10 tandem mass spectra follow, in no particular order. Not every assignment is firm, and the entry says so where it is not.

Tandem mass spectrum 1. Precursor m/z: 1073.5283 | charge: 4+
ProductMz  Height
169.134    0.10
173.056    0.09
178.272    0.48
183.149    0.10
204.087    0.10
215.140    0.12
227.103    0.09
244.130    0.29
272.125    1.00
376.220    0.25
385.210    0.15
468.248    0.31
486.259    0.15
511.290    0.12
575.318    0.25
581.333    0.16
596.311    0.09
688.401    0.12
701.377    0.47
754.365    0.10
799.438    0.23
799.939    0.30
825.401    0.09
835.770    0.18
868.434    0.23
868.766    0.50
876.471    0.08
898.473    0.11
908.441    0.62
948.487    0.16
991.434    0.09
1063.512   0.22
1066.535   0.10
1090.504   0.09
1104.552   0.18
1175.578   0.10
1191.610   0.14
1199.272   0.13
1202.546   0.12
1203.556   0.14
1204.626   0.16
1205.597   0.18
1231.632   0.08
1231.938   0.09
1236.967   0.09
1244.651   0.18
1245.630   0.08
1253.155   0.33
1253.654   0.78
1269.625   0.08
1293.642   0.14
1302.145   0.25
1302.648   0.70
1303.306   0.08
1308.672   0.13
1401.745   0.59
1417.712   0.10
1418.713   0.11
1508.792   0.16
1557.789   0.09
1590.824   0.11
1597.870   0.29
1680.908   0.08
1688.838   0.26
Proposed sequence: DGVLTLANNVT[Phospho]PAKDVPPLSETEAT[Phospho]PVPIKDMEIAQTQK
Assignment confidence: 0.85
Lower-ranked matches: DGVLTLANNVT[Phospho]PAKDVPPLS[Phospho]ETEATPVPIKDMEIAQTQK (0.10)
Molecular formula: C180H302N46O68P2S; Matched intensity: 68%; Bond coverage: 14 of 38
Peak labels (first sequence): 173.056 [b2], 215.140 [int(LT)], 244.130 [a3], 272.125 [b3], 376.220 [y3], 385.210 [b4], 468.248 [b5-H2O], 486.259 [b5], 511.290 [int(PAKDV)], 575.318 [y5], 581.333 [b6-H2O], 596.311 [y10(2+)], 688.401 [y6], 701.377 [y12(2+)], 799.438 [y14(2+)], 799.939 [y14(2+) iso1], 868.434 [y23(3+)], 868.766 [y23(3+) iso1], 876.471 [y16-H3PO4(2+)], 898.473 [b9], 948.487 [y8], 1063.512 [y9], 1191.610 [y10], 1204.626 [y22-H3PO4(2+)], 1253.155 [y23-H3PO4(2+)], 1253.654 [y23-H3PO4(2+) iso1], 1293.642 [y23-NH3(2+)], 1302.145 [y23(2+)], 1302.648 [y23(2+) iso1], 1401.745 [y12], 1597.870 [y14], 1680.908 [y15-H3PO4], 1688.838 [b16]

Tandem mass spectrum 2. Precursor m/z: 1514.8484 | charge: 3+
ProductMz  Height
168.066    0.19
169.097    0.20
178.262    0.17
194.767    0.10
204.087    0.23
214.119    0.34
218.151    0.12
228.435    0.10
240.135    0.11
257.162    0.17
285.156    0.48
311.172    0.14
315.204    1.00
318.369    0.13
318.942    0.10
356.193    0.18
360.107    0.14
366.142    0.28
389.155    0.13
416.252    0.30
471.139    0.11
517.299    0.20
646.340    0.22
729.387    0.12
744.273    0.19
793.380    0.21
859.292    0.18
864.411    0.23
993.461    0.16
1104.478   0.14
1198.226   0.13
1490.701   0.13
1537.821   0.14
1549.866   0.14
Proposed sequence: none found

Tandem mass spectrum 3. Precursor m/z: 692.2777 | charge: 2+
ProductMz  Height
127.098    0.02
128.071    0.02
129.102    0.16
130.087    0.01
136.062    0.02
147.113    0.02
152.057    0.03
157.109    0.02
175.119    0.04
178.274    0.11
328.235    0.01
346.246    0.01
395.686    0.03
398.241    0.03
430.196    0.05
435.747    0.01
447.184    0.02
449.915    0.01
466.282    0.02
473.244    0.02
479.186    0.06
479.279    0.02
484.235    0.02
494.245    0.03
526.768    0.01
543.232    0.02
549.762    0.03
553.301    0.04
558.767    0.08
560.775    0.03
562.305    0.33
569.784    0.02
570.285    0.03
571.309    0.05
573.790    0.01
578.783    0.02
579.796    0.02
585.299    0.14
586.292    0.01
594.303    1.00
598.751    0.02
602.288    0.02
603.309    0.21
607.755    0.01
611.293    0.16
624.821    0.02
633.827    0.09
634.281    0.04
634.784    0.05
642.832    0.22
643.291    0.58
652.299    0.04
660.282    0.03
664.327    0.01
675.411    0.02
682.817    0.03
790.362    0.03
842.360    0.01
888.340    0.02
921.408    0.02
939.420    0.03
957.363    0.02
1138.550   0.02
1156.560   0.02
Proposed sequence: VTKS[Phospho]GS[Phospho]RGM[Oxidation]ER
Assignment confidence: 0.99
Lower-ranked matches: nothing close
Molecular formula: C47H88N18O24P2S; Matched intensity: 20%; Bond coverage: 3 of 10
Peak labels: 157.109 [y1-H2O], 175.119 [y1], 395.686 [y7-H3PO4(2+)], 398.241 [b4-H3PO4], 479.186 [b4-NH3], 543.232 [y9-H3PO4(2+)], 643.291 [p-H3PO4(2+)], 660.282 [p-CH4SO(2+)], 664.327 [y5], 790.362 [y7-H3PO4], 888.340 [y7], 957.363 [y8-H3PO4]

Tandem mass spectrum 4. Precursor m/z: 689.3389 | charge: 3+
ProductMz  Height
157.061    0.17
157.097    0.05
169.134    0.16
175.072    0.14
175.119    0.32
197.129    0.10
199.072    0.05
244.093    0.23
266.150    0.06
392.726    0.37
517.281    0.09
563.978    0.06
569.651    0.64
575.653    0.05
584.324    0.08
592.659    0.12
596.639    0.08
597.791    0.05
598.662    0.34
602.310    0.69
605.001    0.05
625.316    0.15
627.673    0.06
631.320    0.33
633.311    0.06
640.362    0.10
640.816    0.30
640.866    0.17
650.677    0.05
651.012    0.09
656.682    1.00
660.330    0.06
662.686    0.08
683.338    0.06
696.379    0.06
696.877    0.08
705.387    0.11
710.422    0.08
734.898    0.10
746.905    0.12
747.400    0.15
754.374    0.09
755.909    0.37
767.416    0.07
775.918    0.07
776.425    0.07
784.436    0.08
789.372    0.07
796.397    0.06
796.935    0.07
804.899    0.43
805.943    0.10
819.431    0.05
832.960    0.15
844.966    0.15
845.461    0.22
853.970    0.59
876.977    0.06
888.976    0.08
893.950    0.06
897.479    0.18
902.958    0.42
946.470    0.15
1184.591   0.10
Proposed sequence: SSSPVTELASRS[Phospho]PIRQDR
Assignment confidence: 0.90
Lower-ranked matches: SSSPVTELAS[Phospho]RSPIRQDR (0.05)
Molecular formula: C81H141N28O33P; Matched intensity: 59%; Bond coverage: 9 of 17
Peak labels (first sequence): 157.061 [b2-H2O], 169.134 [int(PV-CO)], 175.072 [b2], 175.119 [y1], 197.129 [int(PV)], 244.093 [b3-H2O], 392.726 [y6(2+)], 584.324 [y10-H3PO4(2+)], 597.791 [y9(2+)], 602.310 [y15(3+)], 631.320 [y16(3+)], 633.311 [y10(2+)], 640.866 [y11-H3PO4(2+)], 656.682 [p-H3PO4(3+)], 660.330 [y17(3+)], 683.338 [p-H2O(3+)], 705.387 [y12-H3PO4(2+)], 754.374 [y12(2+)], 755.909 [y13-H3PO4(2+)], 767.416 [y6-NH3], 775.918 [b15-H3PO4(2+)], 776.425 [b15-H3PO4(2+) iso1], 804.899 [y13(2+)], 853.970 [y15-H3PO4(2+)], 893.950 [y15-H2O(2+)], 902.958 [y15(2+)], 1184.591 [b12-H3PO4]

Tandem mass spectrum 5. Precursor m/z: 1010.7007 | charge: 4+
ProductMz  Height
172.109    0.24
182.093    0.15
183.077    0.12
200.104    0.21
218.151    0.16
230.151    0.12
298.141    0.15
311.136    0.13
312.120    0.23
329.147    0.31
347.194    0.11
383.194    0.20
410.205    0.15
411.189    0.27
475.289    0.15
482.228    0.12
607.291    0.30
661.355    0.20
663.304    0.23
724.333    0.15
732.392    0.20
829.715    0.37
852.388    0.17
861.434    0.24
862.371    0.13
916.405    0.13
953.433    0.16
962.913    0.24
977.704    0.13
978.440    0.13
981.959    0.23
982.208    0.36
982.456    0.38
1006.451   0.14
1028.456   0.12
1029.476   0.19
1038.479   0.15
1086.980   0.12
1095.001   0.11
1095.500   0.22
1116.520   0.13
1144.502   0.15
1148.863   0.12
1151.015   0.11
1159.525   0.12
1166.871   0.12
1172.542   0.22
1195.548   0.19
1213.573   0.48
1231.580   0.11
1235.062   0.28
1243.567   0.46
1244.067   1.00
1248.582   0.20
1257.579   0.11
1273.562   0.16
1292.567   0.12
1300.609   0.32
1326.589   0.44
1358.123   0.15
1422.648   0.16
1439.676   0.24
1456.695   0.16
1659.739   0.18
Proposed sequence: QAEVANQETKEDLPAENGETKTEESPAS[Phospho]DEAGEKEAK
Assignment confidence: 0.90
Lower-ranked matches: QAEVANQETKEDLPAENGETKTEES[Phospho]PASDEAGEKEAK (0.10)
Molecular formula: C161H260N45O74P; Matched intensity: 64%; Bond coverage: 9 of 36
Peak labels (first sequence): 172.109 [a2], 182.093 [b2-H2O], 183.077 [b2-NH3], 200.104 [b2], 218.151 [y2], 230.151 [int(TK)], 298.141 [int(PAE)], 311.136 [b3-H2O], 312.120 [b3-NH3], 329.147 [b3], 347.194 [y3], 410.205 [b4-H2O], 411.189 [b4-NH3], 475.289 [y4], 482.228 [b5-NH3], 607.291 [y12-H3PO4(2+)], 661.355 [y6], 663.304 [b12-H2O(2+)], 724.333 [b7-NH3], 732.392 [y7], 852.388 [b8-H2O], 861.434 [y8], 953.433 [b9-H2O], 1006.451 [p-NH3(4+)], 1095.001 [y21-H3PO4(2+)], 1095.500 [y21-H3PO4(2+) iso1], 1116.520 [y11-H3PO4], 1159.525 [y22-H3PO4(2+)], 1213.573 [y12-H3PO4], 1243.567 [y24-H3PO4(2+)], 1244.067 [y24-H3PO4(2+) iso1], 1248.582 [b23-NH3(2+)], 1292.567 [y24(2+)], 1300.609 [y13-H3PO4], 1326.589 [b12-NH3], 1439.676 [b13-NH3], 1456.695 [b13], 1659.739 [y16-H3PO4]

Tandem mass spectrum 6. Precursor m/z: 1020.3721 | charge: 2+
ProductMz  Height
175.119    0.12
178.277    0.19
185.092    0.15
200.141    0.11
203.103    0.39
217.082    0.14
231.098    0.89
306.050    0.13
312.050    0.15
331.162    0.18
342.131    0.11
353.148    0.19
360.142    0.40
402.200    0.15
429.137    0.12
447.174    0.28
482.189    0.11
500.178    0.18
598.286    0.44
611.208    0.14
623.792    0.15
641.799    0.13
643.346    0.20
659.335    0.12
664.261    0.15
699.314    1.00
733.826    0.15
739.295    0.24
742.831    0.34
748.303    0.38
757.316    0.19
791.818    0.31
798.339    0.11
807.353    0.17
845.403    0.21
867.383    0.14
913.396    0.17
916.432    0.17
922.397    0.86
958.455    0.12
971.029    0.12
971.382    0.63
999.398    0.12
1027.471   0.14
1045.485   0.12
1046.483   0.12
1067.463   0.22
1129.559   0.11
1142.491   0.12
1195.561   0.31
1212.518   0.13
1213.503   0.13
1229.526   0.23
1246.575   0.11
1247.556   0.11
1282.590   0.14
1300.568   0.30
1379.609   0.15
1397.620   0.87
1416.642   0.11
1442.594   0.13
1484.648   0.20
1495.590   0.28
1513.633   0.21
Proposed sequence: TEESPAS[Phospho]DEAGEKEAKS[Phospho]D
Assignment confidence: 0.99
Lower-ranked matches: nothing close
Molecular formula: C74H120N20O43P2; Matched intensity: 43%; Bond coverage: 6 of 17
Peak labels: 185.092 [int(SP)], 200.141 [int(AK)], 203.103 [a2], 217.082 [int(ES)], 231.098 [b2], 331.162 [y3-H3PO4], 342.131 [b3-H2O], 360.142 [b3], 402.200 [y4-H3PO4], 429.137 [y3], 447.174 [b4], 500.178 [y4], 611.208 [y5-H2O], 659.335 [y6-H3PO4], 664.261 [y12-H3PO4(2+)], 748.303 [y14-H3PO4(2+)], 757.316 [y6], 791.818 [y15-H3PO4(2+)], 845.403 [y8-H3PO4], 916.432 [y9-H3PO4], 971.382 [p-H3PO4(2+)], 999.398 [b10-H3PO4], 1045.485 [y10-H3PO4], 1046.483 [y10-H3PO4 iso1], 1442.594 [b14-H3PO4], 1495.590 [y14-H3PO4], 1513.633 [b15-H3PO4]

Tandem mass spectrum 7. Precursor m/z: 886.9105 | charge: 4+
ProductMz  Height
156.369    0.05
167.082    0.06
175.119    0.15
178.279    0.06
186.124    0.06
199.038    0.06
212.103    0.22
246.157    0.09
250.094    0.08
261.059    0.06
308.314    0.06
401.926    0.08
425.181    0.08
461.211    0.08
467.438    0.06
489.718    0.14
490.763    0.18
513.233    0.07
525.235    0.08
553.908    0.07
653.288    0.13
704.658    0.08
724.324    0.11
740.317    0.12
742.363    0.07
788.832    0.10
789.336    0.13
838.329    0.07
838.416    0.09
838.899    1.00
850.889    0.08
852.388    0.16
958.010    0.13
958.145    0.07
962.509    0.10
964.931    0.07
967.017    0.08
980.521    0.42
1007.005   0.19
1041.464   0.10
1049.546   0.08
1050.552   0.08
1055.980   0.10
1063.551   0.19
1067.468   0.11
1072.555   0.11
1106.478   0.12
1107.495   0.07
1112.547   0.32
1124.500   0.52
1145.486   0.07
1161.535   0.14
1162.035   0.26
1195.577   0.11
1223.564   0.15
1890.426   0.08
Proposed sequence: no reliable match

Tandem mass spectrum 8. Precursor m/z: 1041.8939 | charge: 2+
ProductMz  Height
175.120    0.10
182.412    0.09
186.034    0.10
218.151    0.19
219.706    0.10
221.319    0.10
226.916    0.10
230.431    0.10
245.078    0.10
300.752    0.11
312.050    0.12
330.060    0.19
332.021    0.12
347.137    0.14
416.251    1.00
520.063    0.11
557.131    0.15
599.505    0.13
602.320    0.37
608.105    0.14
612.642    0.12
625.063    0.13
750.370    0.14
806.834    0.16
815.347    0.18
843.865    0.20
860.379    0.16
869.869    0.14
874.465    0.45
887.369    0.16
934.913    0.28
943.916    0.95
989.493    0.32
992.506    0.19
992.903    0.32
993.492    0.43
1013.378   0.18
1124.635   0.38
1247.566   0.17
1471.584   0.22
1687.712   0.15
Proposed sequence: unknown

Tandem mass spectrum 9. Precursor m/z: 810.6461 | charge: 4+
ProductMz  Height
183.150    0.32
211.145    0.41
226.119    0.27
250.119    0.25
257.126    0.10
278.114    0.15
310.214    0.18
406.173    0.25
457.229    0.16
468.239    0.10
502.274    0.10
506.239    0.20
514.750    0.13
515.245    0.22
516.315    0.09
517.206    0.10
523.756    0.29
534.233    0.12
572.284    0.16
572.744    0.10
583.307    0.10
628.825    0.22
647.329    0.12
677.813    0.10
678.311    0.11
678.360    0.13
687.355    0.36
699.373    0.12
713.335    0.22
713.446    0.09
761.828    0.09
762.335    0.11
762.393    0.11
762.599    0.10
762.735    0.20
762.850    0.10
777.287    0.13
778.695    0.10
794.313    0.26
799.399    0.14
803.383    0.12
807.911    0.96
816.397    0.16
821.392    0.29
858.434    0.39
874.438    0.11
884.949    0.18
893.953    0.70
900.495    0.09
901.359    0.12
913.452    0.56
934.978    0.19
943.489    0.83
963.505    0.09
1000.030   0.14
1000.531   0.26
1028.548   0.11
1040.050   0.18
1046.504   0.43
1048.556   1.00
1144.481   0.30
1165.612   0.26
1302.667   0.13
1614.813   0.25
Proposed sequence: GSAS[Phospho]PHKSSPQPLVATPSQHHQQQQQQIK
Assignment confidence: 0.75
Lower-ranked matches: GS[Phospho]ASPHKSSPQPLVATPSQHHQQQQQQIK (0.15)
Peak labels (first sequence): 183.150 [int(PL-CO)], 211.145 [int(PL)], 226.119 [int(PQ)], 257.126 [int(QQ)], 278.114 [b8(3+)], 310.214 [int(PLV)], 516.315 [y4], 523.756 [b11-H3PO4(2+)], 572.284 [b12-H3PO4(2+)], 572.744 [b11(2+)], 583.307 [y9(2+)], 628.825 [b13-H3PO4(2+)], 647.329 [b7-H3PO4], 677.813 [b13(2+)], 678.311 [b13(2+) iso1], 678.360 [b14-H3PO4(2+)], 699.373 [y18(3+)], 799.399 [y13-NH3(2+)], 807.911 [y13(2+)], 821.392 [b9-H3PO4], 858.434 [y14(2+)], 884.949 [y15-H2O(2+)], 893.953 [y15(2+)], 900.495 [y7], 901.359 [b9-H2O], 934.978 [y16-NH3(2+)], 943.489 [y16(2+)], 1000.030 [y17(2+)], 1000.531 [y17(2+) iso1], 1028.548 [y8], 1040.050 [y18-NH3(2+)], 1046.504 [b11-H3PO4], 1048.556 [y18(2+)], 1144.481 [b11], 1165.612 [y9], 1302.667 [y10], 1614.813 [y13]

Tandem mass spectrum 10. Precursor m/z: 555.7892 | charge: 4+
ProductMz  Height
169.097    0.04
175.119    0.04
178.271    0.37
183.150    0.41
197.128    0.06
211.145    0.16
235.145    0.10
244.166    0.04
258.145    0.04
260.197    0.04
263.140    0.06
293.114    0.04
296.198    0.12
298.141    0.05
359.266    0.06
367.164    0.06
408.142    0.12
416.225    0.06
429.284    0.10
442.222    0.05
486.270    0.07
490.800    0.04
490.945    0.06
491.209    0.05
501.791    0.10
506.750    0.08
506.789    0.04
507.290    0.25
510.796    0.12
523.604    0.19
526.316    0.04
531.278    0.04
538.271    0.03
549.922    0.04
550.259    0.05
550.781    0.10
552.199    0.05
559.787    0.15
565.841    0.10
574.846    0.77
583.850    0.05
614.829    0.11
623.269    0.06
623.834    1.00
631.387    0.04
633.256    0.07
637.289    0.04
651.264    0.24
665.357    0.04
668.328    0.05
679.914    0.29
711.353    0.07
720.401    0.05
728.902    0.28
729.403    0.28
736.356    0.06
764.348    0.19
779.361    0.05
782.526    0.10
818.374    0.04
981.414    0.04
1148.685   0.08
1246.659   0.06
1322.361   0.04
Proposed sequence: not identified

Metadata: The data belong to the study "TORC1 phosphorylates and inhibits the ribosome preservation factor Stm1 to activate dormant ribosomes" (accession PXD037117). Species listed for the study: Saccharomyces cerevisiae and Homo sapiens. Run on Orbitrap Fusion Lumos.